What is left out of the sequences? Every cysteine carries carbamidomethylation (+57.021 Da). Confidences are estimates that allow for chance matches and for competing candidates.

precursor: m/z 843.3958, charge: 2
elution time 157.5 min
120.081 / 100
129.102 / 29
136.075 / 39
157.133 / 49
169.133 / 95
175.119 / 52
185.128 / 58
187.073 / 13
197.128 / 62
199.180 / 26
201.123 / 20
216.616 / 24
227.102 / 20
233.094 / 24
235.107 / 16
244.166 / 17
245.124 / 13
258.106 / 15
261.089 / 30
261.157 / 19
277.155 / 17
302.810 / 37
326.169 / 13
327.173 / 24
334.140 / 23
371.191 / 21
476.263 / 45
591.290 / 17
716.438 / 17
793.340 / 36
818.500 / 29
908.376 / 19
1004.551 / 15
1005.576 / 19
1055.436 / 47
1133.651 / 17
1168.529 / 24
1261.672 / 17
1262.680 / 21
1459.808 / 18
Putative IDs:
1. ALADFLFDSDDAMVR | secure, 99%
Mods: none
Chemical formula: C74H112N18O25S
Calculated monoisotopic mass: 1684.7767 Da
Error: +0.2 ppm
Cleavages seen: 9 of 14
Residues whose order the peaks leave open: A1-L2, A3-D4, S9-D10, A12-V14
What each peak is: 120.081 [F immonium], 157.133 [a_2], 175.119 [y_1], 185.128 [b_2], 334.140 [internal ADF], 371.191 [b_4], 476.263 [y_4], 591.290 [y_5], 793.340 [y_7], 908.376 [y_8], 1055.436 [y_9], 1168.529 [y_10]

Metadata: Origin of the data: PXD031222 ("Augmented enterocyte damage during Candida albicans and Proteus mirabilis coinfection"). Organisms in this study: Candida albicans and Proteus mirabilis HI4320. The sample: strain: HI4320; medium: KBM cell culture medium; treatment: none (unconditioned medium); time: 5 h. Proteins were digested with trypsin. The data come from Q Exactive HF.